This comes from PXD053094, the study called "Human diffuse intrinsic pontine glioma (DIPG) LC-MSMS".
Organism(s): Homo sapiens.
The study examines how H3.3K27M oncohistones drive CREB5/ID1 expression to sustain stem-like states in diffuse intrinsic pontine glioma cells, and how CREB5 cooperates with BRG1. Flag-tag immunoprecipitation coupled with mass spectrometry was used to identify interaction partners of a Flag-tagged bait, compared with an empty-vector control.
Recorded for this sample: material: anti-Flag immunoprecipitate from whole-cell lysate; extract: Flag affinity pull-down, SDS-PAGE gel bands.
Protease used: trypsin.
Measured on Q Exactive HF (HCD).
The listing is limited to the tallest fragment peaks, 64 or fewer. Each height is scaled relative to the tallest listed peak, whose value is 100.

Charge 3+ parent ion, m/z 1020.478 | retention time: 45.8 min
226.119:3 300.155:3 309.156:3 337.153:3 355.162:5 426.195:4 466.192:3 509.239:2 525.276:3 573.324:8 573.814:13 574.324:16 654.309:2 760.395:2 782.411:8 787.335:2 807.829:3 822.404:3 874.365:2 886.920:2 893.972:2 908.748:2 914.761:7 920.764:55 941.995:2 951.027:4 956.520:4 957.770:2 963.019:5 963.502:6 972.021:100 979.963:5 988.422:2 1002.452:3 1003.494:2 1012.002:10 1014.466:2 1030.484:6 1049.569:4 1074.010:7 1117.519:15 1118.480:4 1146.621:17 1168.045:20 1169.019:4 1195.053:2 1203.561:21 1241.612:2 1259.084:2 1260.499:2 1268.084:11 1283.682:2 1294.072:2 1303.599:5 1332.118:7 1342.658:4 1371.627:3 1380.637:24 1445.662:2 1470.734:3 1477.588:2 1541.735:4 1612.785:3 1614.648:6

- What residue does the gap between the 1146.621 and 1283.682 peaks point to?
  Taking the difference yields 137.061, in agreement with histidine (H), residue mass 137.059.

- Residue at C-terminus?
  Arginine (R).

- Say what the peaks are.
  y6 782.411; y9 +PAV 1049.569; y10 +P 1146.621; y10^2+ 573.814; y11 +H 1283.682; y15^2+ 822.404; y16^2+ +E 886.920; y18^2+ +GE 979.963; y19^2+ +T 1030.484; y20^2+ +S 1074.010; y21^2+ +S 1117.519; y22^2+ +T 1168.045; y23^2+ +A 1203.561; y24^2+ +E 1268.084; y25^2+ +A 1303.599; y26^2+ +G 1332.118; y27^2+ +P 1380.637; y27^3+ 920.764; b3 +VAE 300.155; b7 654.309; y23-17^2+ 1195.053; y24-18^2+ 1259.084; y27-18^2+ 1371.627; p-18^3+ 1014.466; int PGA 226.119; int AEPG 355.162

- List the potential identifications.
  VAEPGAEATSSTGEESGSEHPPAVPMHNKR (confident)